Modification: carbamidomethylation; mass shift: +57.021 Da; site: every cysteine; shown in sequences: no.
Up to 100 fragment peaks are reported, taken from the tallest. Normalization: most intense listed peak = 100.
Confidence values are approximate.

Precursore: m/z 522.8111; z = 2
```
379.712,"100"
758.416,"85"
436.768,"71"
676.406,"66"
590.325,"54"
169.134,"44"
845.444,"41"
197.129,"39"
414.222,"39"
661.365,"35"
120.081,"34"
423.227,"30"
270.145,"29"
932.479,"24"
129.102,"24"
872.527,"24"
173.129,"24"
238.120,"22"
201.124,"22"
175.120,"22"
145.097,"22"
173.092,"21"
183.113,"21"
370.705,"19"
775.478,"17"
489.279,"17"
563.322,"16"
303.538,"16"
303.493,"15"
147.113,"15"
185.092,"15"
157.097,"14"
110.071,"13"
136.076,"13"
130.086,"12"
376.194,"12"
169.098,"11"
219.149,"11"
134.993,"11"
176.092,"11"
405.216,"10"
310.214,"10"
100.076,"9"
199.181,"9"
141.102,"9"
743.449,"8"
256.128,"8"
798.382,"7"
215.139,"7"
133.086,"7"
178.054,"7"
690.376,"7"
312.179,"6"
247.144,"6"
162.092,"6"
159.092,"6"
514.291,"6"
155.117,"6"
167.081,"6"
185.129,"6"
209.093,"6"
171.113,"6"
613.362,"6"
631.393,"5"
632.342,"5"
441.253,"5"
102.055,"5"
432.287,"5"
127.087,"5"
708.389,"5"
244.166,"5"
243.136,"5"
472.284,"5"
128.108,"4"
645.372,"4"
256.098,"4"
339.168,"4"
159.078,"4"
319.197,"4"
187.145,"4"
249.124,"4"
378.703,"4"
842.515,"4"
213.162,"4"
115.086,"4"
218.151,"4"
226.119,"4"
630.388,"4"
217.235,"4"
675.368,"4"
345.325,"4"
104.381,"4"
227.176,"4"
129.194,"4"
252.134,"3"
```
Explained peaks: 147.113 [y1 +K], 218.151 [y2 +A], 319.197 [y3 +T], 563.322 [y5 +ML], 676.406 [y6 +I], 775.478 [y7 +V], 872.527 [y8 +P], 436.768 [y8^2], 173.092 [b2 +AT], 270.145 [b3 +P], 129.102 [y1-H2O], 130.086 [y1-NH3], 201.124 [y2-NH3], 252.134 [b3-H2O], 145.097 [a2], 514.291 [p-NH3^2], 310.214 [int. PVI], 441.253 [int. PVIM]
Leading candidate: ATPVIMLTAK
Conf.: 70%
Lower-ranked matches: ATPVLMLTAK (prob. 25%)
These differ only by I and L, which have the same mass.
Probable co-eluting peptide: LSSPATLNSR, 2+, precursor 523.29. Ions: 175.120 [y1], 376.194 [y3], 489.279 [y4], 590.325 [y5], 661.365 [y6], 758.416 [y7], 845.444 [y8], 932.479 [y9]

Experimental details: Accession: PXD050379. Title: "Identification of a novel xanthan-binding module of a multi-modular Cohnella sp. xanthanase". Species: Cohnella sp. Sample details: strain: 56 VKM B-36720; genome: JAZDQE000000000; material: culture supernatant (secretome); extract: in-gel tryptic digest. Proteins were proteolysed with trypsin. Instrument: Q Exactive HF, HCD.